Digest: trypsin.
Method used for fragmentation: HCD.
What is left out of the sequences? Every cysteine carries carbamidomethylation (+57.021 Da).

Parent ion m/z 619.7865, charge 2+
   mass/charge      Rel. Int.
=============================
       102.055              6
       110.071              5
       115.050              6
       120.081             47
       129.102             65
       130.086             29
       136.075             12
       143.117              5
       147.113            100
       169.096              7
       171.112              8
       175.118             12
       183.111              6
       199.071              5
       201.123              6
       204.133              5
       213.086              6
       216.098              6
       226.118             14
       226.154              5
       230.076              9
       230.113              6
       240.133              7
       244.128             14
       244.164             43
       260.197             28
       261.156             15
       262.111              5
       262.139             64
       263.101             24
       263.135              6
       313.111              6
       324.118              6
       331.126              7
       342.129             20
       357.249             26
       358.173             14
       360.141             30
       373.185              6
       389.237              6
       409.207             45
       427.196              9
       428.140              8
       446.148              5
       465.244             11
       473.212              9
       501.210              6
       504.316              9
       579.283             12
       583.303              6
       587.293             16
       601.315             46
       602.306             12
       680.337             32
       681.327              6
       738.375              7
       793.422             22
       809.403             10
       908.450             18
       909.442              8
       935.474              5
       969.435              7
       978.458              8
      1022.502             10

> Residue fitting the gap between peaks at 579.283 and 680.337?
The distance between the peaks is 101.054, which fits the residue mass of threonine (T), 101.048.

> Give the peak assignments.
147.113 [y1 +K]; 204.133 [y2 +G]; 261.156 [y3 +G]; 465.244 [y5 +GF]; 579.283 [y6 +N]; 680.337 [y7 +T]; 793.422 [y8 +L]; 908.450 [y9 +D]; 115.050 [b2 +GG]; 230.076 [b3 +D]; 331.126 [b4 +T]; 446.148 [b5 +D]; 129.102 [y1-18]; 130.086 [y1-17]; 244.128 [y3-17]; 313.111 [b4-18]; 428.140 [b5-18]; 120.081 [Imm-F]

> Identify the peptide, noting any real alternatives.
GGDTDLTNGFGGK
Estimated confidence: 99%

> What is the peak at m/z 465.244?
m/z 465.244 = y5; the last 5 residues (GFGGK), charge 1+.